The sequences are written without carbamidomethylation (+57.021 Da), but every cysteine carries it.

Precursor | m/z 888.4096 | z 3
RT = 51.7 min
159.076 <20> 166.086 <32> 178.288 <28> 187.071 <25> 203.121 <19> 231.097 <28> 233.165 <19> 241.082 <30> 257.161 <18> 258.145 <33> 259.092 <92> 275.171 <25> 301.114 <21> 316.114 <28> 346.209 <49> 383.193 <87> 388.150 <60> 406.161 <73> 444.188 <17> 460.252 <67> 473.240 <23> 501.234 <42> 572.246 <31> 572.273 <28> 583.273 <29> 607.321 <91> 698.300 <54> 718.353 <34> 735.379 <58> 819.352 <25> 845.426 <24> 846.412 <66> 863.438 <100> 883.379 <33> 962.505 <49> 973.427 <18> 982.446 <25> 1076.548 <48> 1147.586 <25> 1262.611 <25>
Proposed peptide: EEFLADNPGIDAEDANVQQFNAQK (near certain)
Calculated monoisotopic mass: 2662.2147 Da
Precursor error: -2.9 ppm
From protein: Acidic protein MsyB (msyB, P25738)
Protein positions: 16-39
Organism: Escherichia coli
Neutral mass: 2662.207 Da
Assignments:
internal AD-CO	159.076
internal AD	187.071
a2	231.097
b2-H2O	241.082
y2-H2O	257.161
y2-NH3	258.145
b2	259.092
y2	275.171
internal ADN	301.114
internal DAE	316.114
y3	346.209
internal PGID	383.193
b3-H2O	388.150
b3	406.161
y4	460.252
y8-NH3^2+	473.240
b4-H2O	501.234
b5-H2O	572.273
internal PGIDAE	583.273
y5	607.321
y6-NH3	718.353
y6	735.379
b7	819.352
y7-NH3	846.412
y7	863.438
y8	962.505
b9	973.427
y9	1076.548
y10	1147.586
y11	1262.611

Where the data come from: The sample under study is from Escherichia coli. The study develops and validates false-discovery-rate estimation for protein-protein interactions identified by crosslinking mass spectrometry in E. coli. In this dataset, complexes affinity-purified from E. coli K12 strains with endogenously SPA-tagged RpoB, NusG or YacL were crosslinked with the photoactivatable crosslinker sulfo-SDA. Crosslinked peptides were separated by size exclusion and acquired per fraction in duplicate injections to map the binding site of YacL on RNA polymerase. Conditions of this sample: run type: fraction series; strain: K12; material: affinity pull-down eluate from cell lysate; genotype: SPA-tagged yacL; treatment: anti-FLAG pull-down, bait YacL; extract: sulfo-SDA crosslinked tryptic peptides, peptide size exclusion fraction; fraction: SEC fraction 08. Cleaved with trypsin. MS instrument: Orbitrap Fusion Lumos.